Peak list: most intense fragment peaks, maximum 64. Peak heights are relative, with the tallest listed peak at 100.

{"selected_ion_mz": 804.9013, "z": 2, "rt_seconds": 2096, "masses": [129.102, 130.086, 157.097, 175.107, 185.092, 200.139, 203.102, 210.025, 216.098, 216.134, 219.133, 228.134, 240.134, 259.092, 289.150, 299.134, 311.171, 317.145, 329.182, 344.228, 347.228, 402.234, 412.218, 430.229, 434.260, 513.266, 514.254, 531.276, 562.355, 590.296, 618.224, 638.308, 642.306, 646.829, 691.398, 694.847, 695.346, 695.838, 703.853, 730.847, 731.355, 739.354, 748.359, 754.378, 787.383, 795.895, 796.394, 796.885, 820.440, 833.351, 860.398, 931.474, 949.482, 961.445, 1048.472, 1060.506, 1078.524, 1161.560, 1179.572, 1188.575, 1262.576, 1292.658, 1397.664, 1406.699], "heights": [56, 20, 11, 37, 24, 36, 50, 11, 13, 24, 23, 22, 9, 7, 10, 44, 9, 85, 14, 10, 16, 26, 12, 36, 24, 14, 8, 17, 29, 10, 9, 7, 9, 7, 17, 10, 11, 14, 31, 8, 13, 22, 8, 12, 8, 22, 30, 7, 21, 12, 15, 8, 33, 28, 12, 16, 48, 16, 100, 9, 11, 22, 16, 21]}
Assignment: TTNLTEEEEKSKSL, 0.99
Chemical formula: C66H113N17O29
Error: -0.6 ppm
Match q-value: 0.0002
Source protein: Myosin-9 (MYH9, P35579)
Organism: Homo sapiens
Precursor neutral mass: 1607.788 Da
Fragment assignments:
175.107 → a2
185.092 → b2-18
200.139 → internal NL-28
203.102 → b2
216.098 → internal TN
216.134 → internal KS
219.133 → y2
228.134 → internal NL
259.092 → internal EE
289.150 → a3
299.134 → b3-18
311.171 → internal TNL-18
317.145 → b3
329.182 → internal TNL
344.228 → internal KSK
347.228 → y3
402.234 → a4
412.218 → b4-18
430.229 → b4
434.260 → y4
513.266 → b5-18
514.254 → b5-17
531.276 → b5
562.355 → y5
590.296 → y10^2
642.306 → b6-18
646.829 → y11^2
691.398 → y6
694.847 → y12-18^2
695.346 → y12-17^2
695.838 → b12^2
703.853 → y12^2
730.847 → b13-17^2
731.355 → b13-17^2 13C
739.354 → b13^2
754.378 → y13^2
795.895 → parent-18^2
796.394 → parent-17^2
820.440 → y7
931.474 → y8-18
949.482 → y8
1060.506 → y9-18
1078.524 → y9
1161.560 → y10-18
1179.572 → y10
1262.576 → b11
1292.658 → y11
1406.699 → y12

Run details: The analysed material came from Homo sapiens. Sample details: material: prefrontal cortex, sarkosyl-insoluble filament extract; clinical group: FTLD-TDP type C; extract: sarkosyl-insoluble, chymotrypsin digest; fraction: 1. Digest: chymotrypsin. The instrument was Q Exactive Plus, and the fragmentation method was HCD.